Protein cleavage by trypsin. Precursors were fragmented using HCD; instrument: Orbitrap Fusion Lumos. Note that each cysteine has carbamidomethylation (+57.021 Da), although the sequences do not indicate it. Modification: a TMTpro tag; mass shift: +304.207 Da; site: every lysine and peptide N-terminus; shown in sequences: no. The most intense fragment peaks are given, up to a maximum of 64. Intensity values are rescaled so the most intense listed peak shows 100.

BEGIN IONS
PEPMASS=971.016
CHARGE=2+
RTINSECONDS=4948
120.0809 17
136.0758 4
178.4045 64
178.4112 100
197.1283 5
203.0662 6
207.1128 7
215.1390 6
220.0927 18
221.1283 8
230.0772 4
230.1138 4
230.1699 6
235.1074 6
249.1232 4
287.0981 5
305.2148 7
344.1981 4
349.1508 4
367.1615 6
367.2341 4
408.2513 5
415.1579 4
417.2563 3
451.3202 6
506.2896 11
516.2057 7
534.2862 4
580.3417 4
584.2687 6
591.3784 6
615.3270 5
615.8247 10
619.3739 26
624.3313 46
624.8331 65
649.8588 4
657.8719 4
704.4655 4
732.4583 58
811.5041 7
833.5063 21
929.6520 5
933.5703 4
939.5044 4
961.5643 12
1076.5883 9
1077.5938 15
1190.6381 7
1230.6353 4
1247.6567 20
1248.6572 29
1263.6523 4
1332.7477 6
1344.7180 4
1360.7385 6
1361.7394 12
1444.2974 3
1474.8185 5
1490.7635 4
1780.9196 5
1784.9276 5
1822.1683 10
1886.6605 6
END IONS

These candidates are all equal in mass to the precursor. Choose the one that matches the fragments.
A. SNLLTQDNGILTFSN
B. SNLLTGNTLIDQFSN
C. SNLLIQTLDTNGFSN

Candidate A: SNLLTQDNGILTFSN.

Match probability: 99%
Assigned peaks:
220.0927 → y2
367.1615 → y3
506.2896 → b2
619.3739 → b3
732.4583 → b4
833.5063 → b5
961.5643 → b6
1076.5883 → b7
1190.6381 → b8
1247.6567 → b9
1360.7385 → b10
203.0662 → y2-NH3
349.1508 → y3-H2O
1230.6353 → b9-NH3
591.3784 → a3
704.4655 → a4
933.5703 → a6
1332.7477 → a10
287.0981 → int. DNG
415.1579 → int. QDNG
120.0809 → F immonium
305.2148 → cleaved tag
1248.6572 → b9 isotope